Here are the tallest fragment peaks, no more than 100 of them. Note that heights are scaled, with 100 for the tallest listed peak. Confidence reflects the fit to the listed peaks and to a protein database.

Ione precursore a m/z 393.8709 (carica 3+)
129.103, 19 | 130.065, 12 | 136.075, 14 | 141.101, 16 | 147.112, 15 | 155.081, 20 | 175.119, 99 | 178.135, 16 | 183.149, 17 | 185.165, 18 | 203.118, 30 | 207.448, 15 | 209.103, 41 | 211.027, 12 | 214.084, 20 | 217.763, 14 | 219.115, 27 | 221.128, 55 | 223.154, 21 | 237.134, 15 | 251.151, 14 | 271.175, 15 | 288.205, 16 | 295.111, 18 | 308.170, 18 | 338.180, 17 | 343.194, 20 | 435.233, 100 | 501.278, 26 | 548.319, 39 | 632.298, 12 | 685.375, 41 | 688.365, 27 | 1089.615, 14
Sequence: TFM[Oxidation]VHIPYR
Confidence: 99%
Modified residues: oxidation on M3
Chemical formula: C55H82N14O13S
Mass error: +0.2 ppm
Explained intensity: 53%
Backbone bonds with an ion: 5 of 8
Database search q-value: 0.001
From protein: Extra-cytoplasmic Solute Receptor protein (bug, Q1LR19)
Protein positions: 179-187
Observed mass: 1178.591 Da
Interpreted peaks:
mz,ion
136.075,immonium Y
175.119,y1
221.128,a2
223.154,internal HI-CO
237.134,internal VH
251.151,internal HI
295.111,internal FM[Oxidation]
338.180,y2
343.194,y5(2+)
435.233,y3
548.319,y4
632.298,b5
685.375,y5

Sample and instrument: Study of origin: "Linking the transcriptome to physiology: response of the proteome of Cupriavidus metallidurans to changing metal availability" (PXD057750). The sample was obtained from Cupriavidus metallidurans CH34. Sample conditions: medium: Tris-buffered mineral salt medium with sodium gluconate. The proteins underwent trypsin digestion. Acquired on Orbitrap Exploris 480 with HCD.